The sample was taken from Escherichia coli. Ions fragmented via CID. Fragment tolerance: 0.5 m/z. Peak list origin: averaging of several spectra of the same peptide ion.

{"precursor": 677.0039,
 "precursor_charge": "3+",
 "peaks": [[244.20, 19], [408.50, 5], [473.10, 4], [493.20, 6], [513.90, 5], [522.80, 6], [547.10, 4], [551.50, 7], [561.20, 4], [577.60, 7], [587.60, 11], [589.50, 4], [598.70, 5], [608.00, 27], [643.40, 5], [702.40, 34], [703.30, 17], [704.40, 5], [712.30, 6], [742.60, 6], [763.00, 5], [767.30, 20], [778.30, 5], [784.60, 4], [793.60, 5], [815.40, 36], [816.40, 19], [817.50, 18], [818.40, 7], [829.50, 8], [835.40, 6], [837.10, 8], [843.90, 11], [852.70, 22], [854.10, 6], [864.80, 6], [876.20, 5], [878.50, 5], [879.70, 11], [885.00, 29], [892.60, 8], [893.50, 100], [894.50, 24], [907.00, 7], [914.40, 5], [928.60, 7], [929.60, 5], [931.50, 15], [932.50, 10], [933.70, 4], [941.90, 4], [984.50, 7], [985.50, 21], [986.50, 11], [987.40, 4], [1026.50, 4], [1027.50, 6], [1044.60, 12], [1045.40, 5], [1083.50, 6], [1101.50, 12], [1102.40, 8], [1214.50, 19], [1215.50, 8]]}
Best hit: SEESNGVDLLGIIDEDVPK
Certainty: secure
Modified residues: none | Elemental formula: C86H141N21O35 | Protein match: Imidazole glycerol phosphate synthase subunit HisH (hisH, P60595) | Protein positions: 87-105
Matched peaks: 244.20 [y2] | 493.20 [y9^2+] | 513.90 [b10-H2O^2+] | 522.80 [b10^2+] | 547.10 [b5] | 608.00 [b12^2+] | 702.40 [y6] | 815.40 [y7] | 816.40 [y7 M+1] | 843.90 [b16^2+] | 893.50 [b17^2+] | 907.00 [y17^2+] | 914.40 [b9-NH3] | 928.60 [y8] | 931.50 [b9] | 932.50 [b9 M+1] | 985.50 [y9] | 986.50 [y9 M+1] | 1026.50 [b10-H2O] | 1027.50 [b10-NH3] | 1044.60 [b10] | 1045.40 [b10 M+1] | 1083.50 [b11-H2O] | 1101.50 [b11] | 1102.40 [b11 M+1] | 1214.50 [b12] | 1215.50 [b12 M+1]